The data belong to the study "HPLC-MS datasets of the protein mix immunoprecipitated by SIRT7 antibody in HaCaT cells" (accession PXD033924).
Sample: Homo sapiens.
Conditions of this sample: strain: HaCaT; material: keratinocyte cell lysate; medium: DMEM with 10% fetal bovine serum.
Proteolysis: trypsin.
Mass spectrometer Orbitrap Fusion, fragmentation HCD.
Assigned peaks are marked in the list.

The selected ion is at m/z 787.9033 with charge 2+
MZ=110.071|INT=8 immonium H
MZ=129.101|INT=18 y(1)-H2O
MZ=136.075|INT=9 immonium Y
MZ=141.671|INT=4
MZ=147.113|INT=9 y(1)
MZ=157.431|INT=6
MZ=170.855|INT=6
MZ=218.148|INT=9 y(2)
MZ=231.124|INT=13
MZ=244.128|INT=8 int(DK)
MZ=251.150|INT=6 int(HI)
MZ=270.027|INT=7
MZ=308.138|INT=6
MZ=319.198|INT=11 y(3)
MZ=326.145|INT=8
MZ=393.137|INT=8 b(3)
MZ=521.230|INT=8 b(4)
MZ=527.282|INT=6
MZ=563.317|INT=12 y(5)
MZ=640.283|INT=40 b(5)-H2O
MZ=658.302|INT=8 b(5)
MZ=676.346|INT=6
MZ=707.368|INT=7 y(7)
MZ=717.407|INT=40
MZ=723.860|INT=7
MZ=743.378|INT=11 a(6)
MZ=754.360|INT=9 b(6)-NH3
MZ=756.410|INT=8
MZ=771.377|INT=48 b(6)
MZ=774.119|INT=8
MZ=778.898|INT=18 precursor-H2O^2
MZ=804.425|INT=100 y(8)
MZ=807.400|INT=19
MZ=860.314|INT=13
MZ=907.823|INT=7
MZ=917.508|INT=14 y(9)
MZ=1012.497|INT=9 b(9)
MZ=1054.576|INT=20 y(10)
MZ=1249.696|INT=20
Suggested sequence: YNDKHIPGSPFTAK
Match probability: 0.99
Competing matches: -
Mods: none | Elemental formula: C72H107N19O21 | Calculated mass: 1573.7889 Da | Backbone bonds with an ion: 9 of 13 | Protein: Filamin-B (FLNB, O75369)